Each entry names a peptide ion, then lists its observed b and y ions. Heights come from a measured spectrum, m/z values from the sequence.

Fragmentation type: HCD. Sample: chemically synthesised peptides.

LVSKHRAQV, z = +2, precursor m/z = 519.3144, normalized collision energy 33
[213.16,18] "b2"
[369.72,10] "y6^2"
[396.75,4] "b7^2"
[413.24,53] "y7^2"
[462.77,30] "y8^2"
[473.28,11] "y4"
[610.34,60] "y5"
[738.44,16] "y6"
[825.47,100] "y7"
[924.54,8] "y8"

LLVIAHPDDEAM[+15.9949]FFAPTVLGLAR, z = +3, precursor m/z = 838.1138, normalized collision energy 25
[175.12,1] "y1"
[227.18,8] "b2"
[246.16,3] "y2"
[326.24,4] "b3"
[359.24,1] "y3"
[365.23,1] "y7^2"
[413.76,48] "y8^2"
[416.26,12] "y4"
[439.33,1] "b4"
[449.28,10] "y9^2"
[510.36,1] "b5"
[522.81,1] "y10^2"
[529.35,10] "y5"
[552.29,2] "b10^2"
[587.81,12] "b11^2"
[596.35,2] "y11^2"
[628.41,5] "y6"
[647.42,3] "b6"
[661.33,57] "b12^2"
[669.87,3] "y12^2"
[729.46,5] "y7"
[734.86,23] "b13^2"
[808.39,7] "b14^2"
[826.51,100] "y8"
[843.91,6] "b15^2"
[859.50,1] "b8"
[892.44,1] "b16^2"
[897.55,38] "y9"
[933.46,1] "y17^2"
[942.96,1] "b17^2"
[974.53,1] "b9"
[1001.99,1] "y18^2"
[1037.51,1] "y19^2"
[1044.62,16] "y10"
[1049.04,1] "b19^2"
[1094.05,1] "y20^2"
[1103.57,3] "b10"
[1143.58,2] "y21^2"
[1174.61,10] "b11"
[1191.69,8] "y11"
[1321.65,13] "b12"
[1338.72,1] "y12"
[1468.71,5] "b13"
[1615.78,2] "b14"
[1686.82,4] "b15"

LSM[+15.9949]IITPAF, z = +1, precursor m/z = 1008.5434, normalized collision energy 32
[166.09,1] "y1"
[237.12,5] "y2"
[334.18,38] "y3"
[348.16,100] "b3"
[435.22,37] "y4"
[461.24,75] "b4"
[574.33,13] "b5"
[675.37,11] "b6"

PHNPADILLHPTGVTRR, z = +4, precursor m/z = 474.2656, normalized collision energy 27
[175.12,8] "y1"
[223.61,3] "b4^2"
[235.12,87] "b2"
[259.13,1] "b5^2"
[294.68,1] "y5^2"
[308.51,18] "y8^3"
[316.64,12] "b6^2"
[345.21,1] "y6^2"
[346.21,10] "y9^3"
[349.16,32] "b3"
[373.19,7] "b7^2"
[383.90,14] "y10^3"
[393.73,92] "y7^2"
[421.59,23] "y11^3"
[429.73,7] "b8^2"
[446.21,1] "b4"
[459.94,4] "y12^3"
[462.26,83] "y8^2"
[486.27,1] "b9^2"
[515.97,86] "y14^3"
[517.25,1] "b5"
[518.80,100] "y9^2"
[553.98,36] "y15^3"
[554.80,6] "b10^2"
[575.35,65] "y10^2"
[599.67,17] "y16^3"
[603.32,10] "b11^2"
[631.89,24] "y11^2"
[632.28,37] "b6"
[689.40,64] "y12^2"
[689.41,64] "y6"
[724.92,29] "y13^2"
[745.36,30] "b7"
[773.45,13] "y14^2"
[786.46,11] "y7"
[830.47,3] "y15^2"
[858.45,18] "b8"
[971.53,11] "b9"

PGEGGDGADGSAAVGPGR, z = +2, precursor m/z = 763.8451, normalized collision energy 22
[155.08,9] "b2"
[175.12,4] "y1"
[284.12,29] "b3"
[329.19,17] "y3"
[341.15,9] "b4"
[386.21,100] "y9^2"
[386.21,100] "y4"
[398.17,9] "b5"
[485.28,22] "y5"
[513.19,100] "b6"
[556.32,18] "y6"
[570.22,4] "b7"
[622.29,6] "y15^2"
[627.36,12] "y7"
[641.25,16] "b8"
[686.81,13] "y16^2"
[714.39,9] "y8"
[715.32,15] "y17^2"
[756.28,80] "b9"
[771.41,90] "y9"
[886.44,25] "y10"
[957.47,9] "y11"
[971.37,5] "b12"
[1014.50,64] "y12"
[1042.41,8] "b13"
[1129.52,6] "y13"
[1141.48,28] "b14"
[1186.54,7] "y14"
[1198.50,6] "b15"
[1243.57,14] "y15"
[1429.63,4] "y17"

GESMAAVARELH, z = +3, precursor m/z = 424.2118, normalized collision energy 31
[156.08,100] "y1"
[187.07,45] "b2"
[269.16,13] "y2"
[274.10,7] "b3"
[313.17,4] "y5^2"
[362.71,15] "y6^2"
[398.23,31] "y7^2"
[433.75,76] "y8^2"
[437.22,1] "b9^2"
[499.27,18] "y9^2"
[542.78,31] "y10^2"
[554.30,7] "y4"
[625.34,36] "y5"
[724.41,33] "y6"
[795.45,32] "y7"
[866.48,42] "y8"

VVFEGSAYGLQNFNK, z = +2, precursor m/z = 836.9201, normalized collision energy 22
[147.11,6] "y1"
[199.14,37] "b2"
[261.16,16] "y2"
[346.21,19] "b3"
[408.22,9] "y3"
[475.26,18] "b4"
[522.27,22] "y4"
[532.28,7] "b5"
[571.29,1] "y10^2"
[599.80,3] "y11^2"
[619.31,7] "b6"
[650.33,21] "y5"
[664.32,6] "y12^2"
[690.35,17] "b7"
[737.85,100] "y13^2"
[763.41,10] "y6"
[787.39,5] "y14^2"
[820.43,61] "y7"
[853.41,15] "b8"
[910.43,5] "b9"
[983.49,49] "y8"
[1023.51,6] "b10"
[1054.53,21] "y9"
[1141.56,16] "y10"
[1151.57,4] "b11"
[1198.59,43] "y11"
[1265.62,2] "b12"
[1327.63,19] "y12"
[1412.68,4] "b13"
[1474.70,24] "y13"
[1526.73,2] "b14"
[1573.76,1] "y14"

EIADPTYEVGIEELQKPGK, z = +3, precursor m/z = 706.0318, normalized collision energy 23
[147.11,1] "y1"
[204.13,1] "y2"
[243.13,11] "b2"
[301.19,5] "y3"
[314.17,1] "b3"
[335.72,1] "y6^2"
[400.24,1] "y7^2"
[429.20,3] "b4"
[429.28,1] "y4"
[464.76,1] "y8^2"
[521.30,1] "y9^2"
[549.81,1] "y10^2"
[599.35,2] "y11^2"
[663.87,3] "y12^2"
[670.42,1] "y6"
[745.40,8] "y13^2"
[790.36,1] "b7"
[795.92,5] "y14^2"
[799.47,1] "y7"
[844.45,100] "y15^2"
[901.96,20] "y16^2"
[919.40,1] "b8"
[928.51,2] "y8"
[937.48,46] "y17^2"
[994.02,1] "y18^2"
[1018.47,1] "b9"
[1041.59,1] "y9"
[1075.49,1] "b10"
[1098.62,3] "y10"
[1197.68,1] "y11"
[1326.73,1] "y12"
[1446.66,1] "b13"
[1489.79,1] "y13"

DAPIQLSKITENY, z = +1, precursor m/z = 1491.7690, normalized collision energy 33
[284.12,36] "b3"
[296.12,8] "y2"
[397.21,30] "b4"
[525.27,58] "b5"
[526.21,5] "y4"
[638.35,69] "b6"
[725.38,34] "b7"
[767.39,33] "y6"
[853.48,14] "b8"
[854.43,35] "y7"
[966.56,100] "b9"
[967.51,14] "y8"
[1067.61,18] "b10"
[1095.57,7] "y9"
[1196.65,14] "b11"
[1305.70,11] "y11"
[1310.70,7] "b12"
[1376.74,6] "y12"

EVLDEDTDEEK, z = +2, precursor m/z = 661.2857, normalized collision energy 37
[147.11,100] "y1"
[229.12,79] "b2"
[405.20,32] "y3"
[621.27,32] "y5"
[865.34,28] "y7"
[980.37,70] "y8"
[1093.45,28] "y9"